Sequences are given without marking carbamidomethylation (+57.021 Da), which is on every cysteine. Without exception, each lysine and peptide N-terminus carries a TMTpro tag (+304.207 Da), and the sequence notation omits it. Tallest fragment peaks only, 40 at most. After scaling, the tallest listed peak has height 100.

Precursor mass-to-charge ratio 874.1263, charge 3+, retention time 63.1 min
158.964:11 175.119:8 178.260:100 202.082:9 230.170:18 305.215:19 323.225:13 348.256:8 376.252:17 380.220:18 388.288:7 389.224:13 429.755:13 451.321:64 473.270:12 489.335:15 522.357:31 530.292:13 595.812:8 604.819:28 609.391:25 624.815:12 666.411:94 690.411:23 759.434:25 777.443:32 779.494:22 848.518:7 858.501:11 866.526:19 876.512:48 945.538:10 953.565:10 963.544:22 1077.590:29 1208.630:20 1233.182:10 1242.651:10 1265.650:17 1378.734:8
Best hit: ALSNSVSNMGLSDSSSLGSAK
Confidence: probable, 90%
Next best: n/a
Formula: C96[13C]14H188N26[15N]4O40S | Theoretical neutral mass: 2619.3671 Da | Precursor error: -3.8 ppm | Share of listed intensity explained: 68% | Bonds covered: 17 of 20 | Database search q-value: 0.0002 | From protein: Forkhead box protein O3 (Foxo3, Q9WVH4) | Protein positions: 548-568 | Neutral mass: 2619.357 Da | Order not fixed by the main ion series: S3-N4, S12-S14
Peaks accounted for:
451.321  y1
522.357  y2
609.391  y3
666.411  y4
779.494  y5
866.526  y6
953.565  y7
1242.651  y10
376.252  b1
489.335  b2
690.411  b4
777.443  b5
876.512  b6
963.544  b7
1077.590  b8
1208.630  b9
1265.650  b10
1378.734  b11
848.518  y6-18
759.434  b5-18
858.501  b6-18
945.538  b7-18
348.256  a1
202.082  internal SN
305.215  whole tag

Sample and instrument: Species of origin: Mus musculus. Conditions of this sample: material: heart. The proteins were cleaved with trypsin. Mass spectrometer Orbitrap Fusion Lumos, fragmentation HCD.